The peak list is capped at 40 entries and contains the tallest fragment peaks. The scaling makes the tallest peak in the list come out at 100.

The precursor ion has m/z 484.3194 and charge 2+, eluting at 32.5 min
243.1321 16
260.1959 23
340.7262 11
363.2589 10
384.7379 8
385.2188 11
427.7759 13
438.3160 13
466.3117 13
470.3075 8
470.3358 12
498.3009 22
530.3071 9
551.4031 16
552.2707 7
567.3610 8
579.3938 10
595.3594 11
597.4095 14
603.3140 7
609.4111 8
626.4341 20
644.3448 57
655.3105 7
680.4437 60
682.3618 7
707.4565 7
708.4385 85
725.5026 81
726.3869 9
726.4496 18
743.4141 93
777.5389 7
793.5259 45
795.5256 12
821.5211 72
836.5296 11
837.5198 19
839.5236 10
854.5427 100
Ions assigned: {"243.1321": "b2", "260.1959": "y2", "363.2589": "y6^2", "385.2188": "EVR internal", "427.7759": "y7^2", "466.3117": "VRPI internal", "470.3075": "a4", "470.3358": "y4", "498.3009": "b4", "567.3610": "a5", "595.3594": "b5", "609.4111": "y5-NH3", "626.4341": "y5", "680.4437": "a6", "708.4385": "b6", "725.5026": "y6", "793.5259": "a7", "821.5211": "b7", "836.5296": "y7-H2O", "837.5198": "y7-NH3", "854.5427": "y7"}
Putative IDs: {"IEVRPILK": 0.99}
Calculated monoisotopic mass: 966.6226 Da
Share of listed intensity explained: 67%
Bonds covered: 7 of 7
Precursor neutral mass: 966.624 Da
Residues whose order the peaks leave open: none

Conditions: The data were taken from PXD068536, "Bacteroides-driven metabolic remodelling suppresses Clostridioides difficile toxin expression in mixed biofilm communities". The sample was prepared from Phocaeicola dorei CL02T00C15. Recorded for this sample: strain: CL02T00C15; medium: SAB+ broth. Protease: trypsin. Spectrometer: timsTOF Pro.